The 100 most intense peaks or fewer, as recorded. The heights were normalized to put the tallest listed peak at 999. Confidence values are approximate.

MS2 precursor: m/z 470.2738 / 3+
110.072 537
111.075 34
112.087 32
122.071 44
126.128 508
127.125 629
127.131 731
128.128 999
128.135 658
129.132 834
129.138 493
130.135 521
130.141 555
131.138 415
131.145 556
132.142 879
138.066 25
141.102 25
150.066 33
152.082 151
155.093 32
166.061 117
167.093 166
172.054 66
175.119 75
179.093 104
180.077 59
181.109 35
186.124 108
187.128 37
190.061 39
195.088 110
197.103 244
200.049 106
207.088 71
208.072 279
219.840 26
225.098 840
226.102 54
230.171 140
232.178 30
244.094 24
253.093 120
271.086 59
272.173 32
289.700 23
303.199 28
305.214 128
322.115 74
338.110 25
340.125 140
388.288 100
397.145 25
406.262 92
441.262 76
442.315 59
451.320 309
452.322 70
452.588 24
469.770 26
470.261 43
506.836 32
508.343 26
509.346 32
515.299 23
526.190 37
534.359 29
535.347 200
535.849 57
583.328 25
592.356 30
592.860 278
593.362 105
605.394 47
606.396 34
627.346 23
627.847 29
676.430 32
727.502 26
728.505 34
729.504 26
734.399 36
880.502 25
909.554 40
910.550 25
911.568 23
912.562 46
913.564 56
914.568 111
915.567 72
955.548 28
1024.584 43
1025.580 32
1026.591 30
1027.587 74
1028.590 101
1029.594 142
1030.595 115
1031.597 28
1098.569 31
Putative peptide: SHDGEK[+304.2071]K[+304.2071]
ID confidence: high, 98%
Other candidates: none
PTMs: a TMTpro tag on K6 and a TMTpro tag on K7
Calculated mass: 1407.7967 Da
Protein: Dehydrin HIRD11 (HIRD11, Q9SLJ2)
Residues: 67-73
Taxon: Arabidopsis thaliana
What each peak is: imm(H) (110.072); imm(H) M+1 (111.075); reporter ion (126.128); reporter ion (127.125); reporter ion (127.131); reporter ion (128.128); reporter ion (128.135); reporter ion (129.132); reporter ion (129.138); reporter ion (130.135); reporter ion (130.141); reporter ion (131.138); reporter ion (131.145); reporter ion (132.142); a2+ (197.103); b2-H2O+ (207.088); b2+ (225.098); b2+ M+1 (226.102); int. HD (253.093); intact tag (305.214); b3-H2O+ (322.115); b3+ (340.125); b4+ (397.145); y6+++ (441.262); y2++ (442.315); y1+ (451.320); y1+ M+1 (452.322); y3++ (506.836); b5+ (526.190); y4++ (535.347); y4++ M+1 (535.849); y5++ (592.860); y5++ M+1 (593.362); int. DGEK[+304.2071] (734.399)

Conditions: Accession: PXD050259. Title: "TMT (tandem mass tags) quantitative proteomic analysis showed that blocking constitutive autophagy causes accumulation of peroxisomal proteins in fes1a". This one is from Arabidopsis thaliana. The sample: material: seedlings; medium: MS solid medium. The proteins had been digested by trypsin. Fragmentation by HCD; spectra measured on Q Exactive HF.